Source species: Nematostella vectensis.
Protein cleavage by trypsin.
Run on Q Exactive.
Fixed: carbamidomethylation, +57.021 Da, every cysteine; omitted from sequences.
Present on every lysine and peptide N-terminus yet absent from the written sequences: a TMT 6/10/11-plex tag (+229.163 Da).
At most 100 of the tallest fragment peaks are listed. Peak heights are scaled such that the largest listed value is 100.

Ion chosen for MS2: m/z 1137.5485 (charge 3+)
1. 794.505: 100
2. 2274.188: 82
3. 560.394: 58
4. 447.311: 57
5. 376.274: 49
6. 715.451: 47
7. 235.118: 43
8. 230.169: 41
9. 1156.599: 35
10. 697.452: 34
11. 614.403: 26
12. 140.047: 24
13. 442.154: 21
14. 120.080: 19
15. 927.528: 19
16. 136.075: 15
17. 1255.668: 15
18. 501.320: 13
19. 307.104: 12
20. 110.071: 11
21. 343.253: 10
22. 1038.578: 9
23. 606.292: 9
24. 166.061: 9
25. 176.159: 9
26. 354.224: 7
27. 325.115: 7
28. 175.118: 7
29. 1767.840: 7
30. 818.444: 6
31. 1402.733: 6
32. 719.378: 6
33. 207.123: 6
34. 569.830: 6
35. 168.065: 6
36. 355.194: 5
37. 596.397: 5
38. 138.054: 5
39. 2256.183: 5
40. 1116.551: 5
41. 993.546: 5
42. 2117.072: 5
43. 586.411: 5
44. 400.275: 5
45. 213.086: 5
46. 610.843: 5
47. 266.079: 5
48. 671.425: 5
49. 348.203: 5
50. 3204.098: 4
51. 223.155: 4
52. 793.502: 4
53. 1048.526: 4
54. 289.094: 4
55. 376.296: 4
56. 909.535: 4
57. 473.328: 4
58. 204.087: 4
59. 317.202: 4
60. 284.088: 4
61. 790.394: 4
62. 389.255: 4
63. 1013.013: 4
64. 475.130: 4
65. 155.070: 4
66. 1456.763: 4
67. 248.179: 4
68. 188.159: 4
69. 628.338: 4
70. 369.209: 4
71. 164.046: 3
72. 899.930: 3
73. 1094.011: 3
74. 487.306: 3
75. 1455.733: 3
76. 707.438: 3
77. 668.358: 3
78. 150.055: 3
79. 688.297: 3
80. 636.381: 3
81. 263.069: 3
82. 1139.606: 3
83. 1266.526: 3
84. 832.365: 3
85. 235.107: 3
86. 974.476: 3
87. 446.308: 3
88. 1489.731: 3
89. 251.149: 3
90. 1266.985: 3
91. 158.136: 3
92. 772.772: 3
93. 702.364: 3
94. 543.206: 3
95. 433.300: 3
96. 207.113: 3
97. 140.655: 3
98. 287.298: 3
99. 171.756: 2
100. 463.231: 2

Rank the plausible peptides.
LGTITPDGGDVFSYDEDDM(+15.99)VEDPHLAK [0.99]

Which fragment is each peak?
y1 +K = 376.27 | y2 +A = 447.31 | y3 +L = 560.39 | y4 +H = 697.45 | y5 +P = 794.51 | y6 +D = 909.54 | y7 +E = 1038.58 | b1 +L = 343.25 | b2 +G = 400.28 | b3 +T = 501.32 | b4 +I = 614.40 | b5 +T = 715.45 | b7 +PD = 927.53 | b10 +GGD = 1156.60 | b11 +V = 1255.67 | b12 +F = 1402.73 | b15 +SYD = 1767.84 | b4-H2O = 596.40 | a3 = 473.33 | a4 = 586.41 | int(FS-CO) = 207.11 | int(PH-CO) = 207.12 | int(PD) = 213.09 | int(HL-CO) = 223.16 | int(FS) = 235.11 | int(PH) = 235.12 | int(HL) = 251.15 | int(DM(+15.99)) = 263.07 | int(PHL) = 348.20 | int(PDGGD) = 442.15 | int(DPHL) = 463.23 | int(DEDD) = 475.13 | imm H = 110.07 | imm F = 120.08 | imm Y = 136.08 | cleaved tag = 230.17

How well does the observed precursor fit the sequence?
Calculation gives m/z 1137.5499, hence an error of -1.2 ppm.